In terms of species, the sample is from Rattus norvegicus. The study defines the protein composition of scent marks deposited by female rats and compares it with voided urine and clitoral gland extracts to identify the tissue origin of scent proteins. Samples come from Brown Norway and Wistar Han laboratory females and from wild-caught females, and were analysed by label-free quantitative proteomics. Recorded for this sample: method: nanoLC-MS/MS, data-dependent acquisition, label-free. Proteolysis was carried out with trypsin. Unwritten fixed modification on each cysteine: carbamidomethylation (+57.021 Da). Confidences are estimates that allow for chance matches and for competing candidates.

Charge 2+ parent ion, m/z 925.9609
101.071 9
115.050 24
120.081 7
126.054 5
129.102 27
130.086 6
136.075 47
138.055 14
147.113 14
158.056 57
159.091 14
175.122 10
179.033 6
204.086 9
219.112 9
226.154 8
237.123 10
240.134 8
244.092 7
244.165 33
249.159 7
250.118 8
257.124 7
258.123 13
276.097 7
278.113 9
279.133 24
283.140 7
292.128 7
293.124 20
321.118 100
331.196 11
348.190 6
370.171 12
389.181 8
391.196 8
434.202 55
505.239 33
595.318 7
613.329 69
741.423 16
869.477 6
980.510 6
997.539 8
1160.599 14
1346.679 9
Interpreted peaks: 147.11 (y1), 244.17 (y2), 331.20 (y3), 613.33 (y6), 741.42 (y7), 869.48 (y8), 997.54 (y9), 1160.60 (y10), 1346.68 (y11), 158.06 (b1), 321.12 (b2), 434.20 (b3), 505.24 (b4), 129.10 (y1-H2O), 130.09 (y1-NH3), 226.15 (y2-H2O), 595.32 (y6-H2O), 980.51 (y9-NH3), 293.12 (a2), 257.12 (internal-QQ), 258.12 (internal-AW), 283.14 (internal-PGQ), 292.13 (internal-YQ), 348.19 (internal-YLA), 370.17 (internal-PGQS), 101.07 (Q immonium), 136.08 (Y immonium), 159.09 (W immonium)
Rank 1: [Carbamyl]-NYLAWYQQKPGQSPK (confidence 90%)
Modifications: carbamylation on the N-terminus | Formula: C85H123N23O24 | Precursor mass error: -2.1 ppm | Backbone bonds with an ion: 12 of 14 | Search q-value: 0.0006 | Observed mass: 1849.907 Da